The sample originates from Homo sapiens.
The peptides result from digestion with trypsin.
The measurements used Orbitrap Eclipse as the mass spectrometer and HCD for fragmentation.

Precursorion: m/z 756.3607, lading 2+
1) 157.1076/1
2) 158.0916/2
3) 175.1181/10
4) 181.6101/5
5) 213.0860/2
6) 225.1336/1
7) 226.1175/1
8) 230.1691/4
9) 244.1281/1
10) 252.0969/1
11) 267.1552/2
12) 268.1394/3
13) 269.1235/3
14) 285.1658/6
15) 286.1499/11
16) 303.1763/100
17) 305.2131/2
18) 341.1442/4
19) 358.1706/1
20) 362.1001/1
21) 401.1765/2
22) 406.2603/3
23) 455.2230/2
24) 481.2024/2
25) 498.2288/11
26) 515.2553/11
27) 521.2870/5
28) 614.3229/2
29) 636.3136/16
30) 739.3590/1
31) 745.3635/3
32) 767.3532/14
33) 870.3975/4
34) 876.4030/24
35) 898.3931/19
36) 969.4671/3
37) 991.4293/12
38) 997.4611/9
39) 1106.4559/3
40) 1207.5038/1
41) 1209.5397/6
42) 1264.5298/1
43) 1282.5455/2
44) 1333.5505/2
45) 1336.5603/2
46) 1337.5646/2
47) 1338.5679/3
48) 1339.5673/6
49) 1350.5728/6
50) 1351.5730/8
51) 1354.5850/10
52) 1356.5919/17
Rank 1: (tmtpro)-TDDMMVPDQR
Est. probability: 99%
Molecular formula: C55[13C]7H103N15[15N]2O22S2 | Monoisotopic mass: 1510.7081 Da | Precursor mass error: -0.8 ppm | Explained intensity: 77% | Cleavages seen: 8 of 9 | From protein: AT-rich interactive domain-containing protein 1B (ARID1B, Q8NFD5) | Location: 1566-1575 | Residues whose order the peaks leave open: P7-D8
Fragment assignments:
mz,ion
157.1076,y1-H2O
158.0916,y1-NH3
175.1181,y1
213.0860,PD internal
285.1658,y2-H2O
286.1499,y2-NH3
303.1763,y2
305.2131,cleaved tag
341.1442,PDQ internal
362.1001,DDM internal
401.1765,y3-NH3
406.2603,b1
498.2288,y4-NH3
515.2553,y4
521.2870,b2
614.3229,y5
636.3136,b3
739.3590,a4
745.3635,y6
767.3532,b4
870.3975,a5
876.4030,y7
898.3931,b5
969.4671,a6
991.4293,y8
997.4611,b6
1106.4559,y9
1209.5397,b8